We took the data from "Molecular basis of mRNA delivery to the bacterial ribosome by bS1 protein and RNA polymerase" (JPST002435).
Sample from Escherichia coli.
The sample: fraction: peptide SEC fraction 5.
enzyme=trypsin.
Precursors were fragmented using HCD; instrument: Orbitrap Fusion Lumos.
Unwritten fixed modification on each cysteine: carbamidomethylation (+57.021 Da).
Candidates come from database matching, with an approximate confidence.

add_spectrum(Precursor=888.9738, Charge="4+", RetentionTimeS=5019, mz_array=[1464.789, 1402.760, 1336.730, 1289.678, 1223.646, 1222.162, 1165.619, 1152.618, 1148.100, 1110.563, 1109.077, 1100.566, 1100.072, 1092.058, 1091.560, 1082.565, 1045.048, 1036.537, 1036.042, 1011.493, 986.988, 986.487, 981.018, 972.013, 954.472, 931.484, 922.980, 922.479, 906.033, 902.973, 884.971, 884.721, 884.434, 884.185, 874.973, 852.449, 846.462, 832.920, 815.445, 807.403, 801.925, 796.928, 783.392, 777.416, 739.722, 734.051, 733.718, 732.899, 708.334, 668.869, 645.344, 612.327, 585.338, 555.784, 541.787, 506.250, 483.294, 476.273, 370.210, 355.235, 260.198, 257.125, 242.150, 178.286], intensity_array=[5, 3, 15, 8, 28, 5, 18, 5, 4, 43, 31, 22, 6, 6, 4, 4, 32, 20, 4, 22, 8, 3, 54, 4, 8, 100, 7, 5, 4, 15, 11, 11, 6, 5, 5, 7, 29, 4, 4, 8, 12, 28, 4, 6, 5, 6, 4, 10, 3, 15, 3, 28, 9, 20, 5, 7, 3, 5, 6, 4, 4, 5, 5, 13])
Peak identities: 884.971 [prec-NH3++++ M+1]; 884.721 [prec-NH3++++]; 1289.678 [y11]; 476.273 [y4]; 1152.618 [y10]; 260.198 [y2]; 708.334 [b6]; 645.344 [y11++]; 1402.760 [y12]
Likeliest peptide: VLDHQDIFGVLLQQVGTTGEIHDYTALISELK [60%]
Measured neutral mass: 3551.866 Da